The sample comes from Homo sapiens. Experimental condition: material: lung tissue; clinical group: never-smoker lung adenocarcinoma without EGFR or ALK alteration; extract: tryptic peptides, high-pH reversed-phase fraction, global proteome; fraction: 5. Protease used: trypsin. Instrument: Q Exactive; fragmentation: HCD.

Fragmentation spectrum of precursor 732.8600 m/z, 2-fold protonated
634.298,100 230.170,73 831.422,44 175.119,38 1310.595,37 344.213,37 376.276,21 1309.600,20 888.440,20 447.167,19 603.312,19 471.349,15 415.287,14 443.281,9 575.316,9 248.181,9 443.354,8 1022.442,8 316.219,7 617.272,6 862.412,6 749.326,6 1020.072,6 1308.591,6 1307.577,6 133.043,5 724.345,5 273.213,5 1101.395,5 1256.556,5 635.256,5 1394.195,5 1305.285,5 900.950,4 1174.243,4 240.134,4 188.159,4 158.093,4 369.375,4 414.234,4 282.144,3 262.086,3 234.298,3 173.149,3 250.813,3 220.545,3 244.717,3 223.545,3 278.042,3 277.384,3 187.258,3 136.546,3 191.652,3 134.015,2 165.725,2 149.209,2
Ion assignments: 175.119 = y(1), 634.298 = y(5), 749.326 = y(6), 862.412 = y(7), 1022.442 = y(8), 344.213 = b(1), 443.281 = b(2), 603.312 = b(3), 831.422 = b(5), 888.440 = b(6), 158.093 = y(1)-NH3, 447.167 = y(3)-NH3, 617.272 = y(5)-NH3, 316.219 = a(1), 415.287 = a(2), 575.316 = a(3), 724.345 = parent-NH3++, 133.043 = immonium C(cam), 230.170 = whole tag
First choice: (tmt)-NVC(cam)IDGIC(cam)ER, 99%
Modified residues: a TMT 6/10/11-plex tag on the N-terminus, carbamidomethylation on C3 and carbamidomethylation on C8
Chemical formula: C56[13C]4H102N17[15N]O20S2
Monoisotopic mass: 1463.7064 Da
Precursor error: -0.6 ppm
Share of listed intensity explained: 65%
Cleavages seen: 7 of 9
Precursor neutral mass: 1463.705 Da
Stretches of unproven order: I7-E9